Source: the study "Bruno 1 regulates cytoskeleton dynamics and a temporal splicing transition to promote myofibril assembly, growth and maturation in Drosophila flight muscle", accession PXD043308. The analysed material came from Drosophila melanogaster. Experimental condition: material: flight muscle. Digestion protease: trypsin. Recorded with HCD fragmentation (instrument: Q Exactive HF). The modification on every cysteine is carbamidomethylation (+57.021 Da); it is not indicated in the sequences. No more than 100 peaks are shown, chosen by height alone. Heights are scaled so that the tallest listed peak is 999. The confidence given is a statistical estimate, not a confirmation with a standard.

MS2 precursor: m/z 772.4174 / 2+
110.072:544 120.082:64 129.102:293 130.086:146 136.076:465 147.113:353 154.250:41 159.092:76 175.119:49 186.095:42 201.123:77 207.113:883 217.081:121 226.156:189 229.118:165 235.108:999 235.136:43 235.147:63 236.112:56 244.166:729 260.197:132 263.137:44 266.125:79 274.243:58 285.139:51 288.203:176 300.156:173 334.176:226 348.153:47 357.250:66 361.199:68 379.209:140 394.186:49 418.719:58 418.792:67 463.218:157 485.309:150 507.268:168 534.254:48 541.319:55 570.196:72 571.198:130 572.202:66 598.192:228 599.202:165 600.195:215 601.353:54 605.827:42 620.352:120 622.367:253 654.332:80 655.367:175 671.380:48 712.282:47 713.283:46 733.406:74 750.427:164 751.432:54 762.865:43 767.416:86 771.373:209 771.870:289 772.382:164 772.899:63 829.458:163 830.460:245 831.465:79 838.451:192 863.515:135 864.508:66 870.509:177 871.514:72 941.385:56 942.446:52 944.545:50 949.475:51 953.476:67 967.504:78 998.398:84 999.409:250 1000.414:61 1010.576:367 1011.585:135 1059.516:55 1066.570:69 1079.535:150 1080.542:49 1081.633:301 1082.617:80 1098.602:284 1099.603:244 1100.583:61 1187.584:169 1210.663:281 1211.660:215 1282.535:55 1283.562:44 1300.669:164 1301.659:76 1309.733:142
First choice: AYVEAFLQHQLPK 0.99
PTMs: none; Theoretical neutral mass: 1542.8195 Da; Cleavages seen: 11 of 12; Precursor neutral mass: 1542.820 Da
Identified fragments:
235.108 → b2
207.113 → a2
244.166 → y2
110.072 → immonium H
136.076 → immonium Y
1010.576 → y8
147.113 → y1
129.102 → y1-H2O
1210.663 → y10
622.367 → y5
334.176 → b3
1211.660 → y10 isotope
226.156 → y2-H2O
655.367 → y11(2+)
300.156 → int VEA
1187.584 → b10
507.268 → int LQHQ
229.118 → int VE
750.427 → y6
1300.669 → b11
463.218 → b4
485.309 → y4
130.086 → y1-NH3
1309.733 → y11
379.209 → int LQH
863.515 → y7
1011.585 → y8 isotope
266.125 → int QH
201.123 → int VE-CO
733.406 → y6-NH3
357.250 → y3
120.082 → immonium F
236.112 → b2 isotope
751.432 → y6 isotope
394.186 → int QHQ
534.254 → b5
348.153 → int EAF
263.137 → int YV
605.827 → y10(2+)